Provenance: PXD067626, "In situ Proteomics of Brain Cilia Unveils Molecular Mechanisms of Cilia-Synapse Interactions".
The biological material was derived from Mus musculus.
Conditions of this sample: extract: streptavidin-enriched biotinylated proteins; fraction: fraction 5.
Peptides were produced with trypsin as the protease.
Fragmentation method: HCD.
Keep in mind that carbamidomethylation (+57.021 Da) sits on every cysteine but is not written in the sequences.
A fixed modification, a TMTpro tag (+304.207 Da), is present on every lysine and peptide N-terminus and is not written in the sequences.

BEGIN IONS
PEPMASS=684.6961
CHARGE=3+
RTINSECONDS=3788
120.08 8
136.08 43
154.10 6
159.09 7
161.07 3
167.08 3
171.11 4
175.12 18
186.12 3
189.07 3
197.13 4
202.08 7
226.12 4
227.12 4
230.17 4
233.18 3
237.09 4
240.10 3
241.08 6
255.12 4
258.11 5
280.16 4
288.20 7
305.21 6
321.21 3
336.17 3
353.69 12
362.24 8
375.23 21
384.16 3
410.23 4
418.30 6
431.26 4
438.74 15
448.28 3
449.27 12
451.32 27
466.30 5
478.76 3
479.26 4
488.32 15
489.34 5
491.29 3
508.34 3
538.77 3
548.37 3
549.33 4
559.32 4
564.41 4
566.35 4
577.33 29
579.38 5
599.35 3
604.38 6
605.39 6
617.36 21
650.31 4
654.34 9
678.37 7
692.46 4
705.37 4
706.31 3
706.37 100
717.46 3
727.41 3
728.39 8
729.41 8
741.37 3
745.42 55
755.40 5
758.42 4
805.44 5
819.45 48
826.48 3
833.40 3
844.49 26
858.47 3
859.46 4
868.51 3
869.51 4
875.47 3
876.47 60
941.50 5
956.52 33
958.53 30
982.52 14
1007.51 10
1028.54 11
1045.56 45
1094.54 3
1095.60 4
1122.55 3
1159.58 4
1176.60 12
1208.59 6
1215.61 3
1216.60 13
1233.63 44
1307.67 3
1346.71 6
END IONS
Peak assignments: y(1) at 175.12, y(2) at 288.20, y(3) at 375.23, y(4) at 488.32, y(5) at 617.36, y(6) at 745.42, y(7) at 844.49, y(8) at 958.53, y(9) at 1045.56, y(10) at 1176.60, y(11) at 1233.63, y(12) at 1346.71, b(1) at 362.24, b(2) at 449.27, b(3) at 577.33, b(4) at 706.37, b(5) at 819.45, b(6) at 876.47, b(7) at 1007.51, b(8) at 1094.54, b(9) at 1208.59, b(10) at 1307.67, y(5)-H2O at 599.35, y(6)-H2O at 727.41, y(6)-NH3 at 728.39, y(7)-H2O at 826.48, y(8)-NH3 at 941.50, y(9)-NH3 at 1028.54, y(10)-NH3 at 1159.58, y(11)-H2O at 1215.61, y(11)-NH3 at 1216.60, b(2)-H2O at 431.26, b(3)-H2O at 559.32, b(6)-H2O at 858.47, a(3) at 549.33, a(4) at 678.37, int. GM-CO at 161.07, int. LG at 171.11, int. GM at 189.07, int. SN at 202.08, int. QE-H2O at 240.10, int. QE at 258.11, tag ion at 305.21
Shortlist:
1) GSQELGMSNVQELSLR: 99%
Theoretical neutral mass: 2051.0642 Da | Intensity explained: 66% | Bonds covered: 15 of 15 | Neutral mass: 2051.066 Da | Order taken from the database: none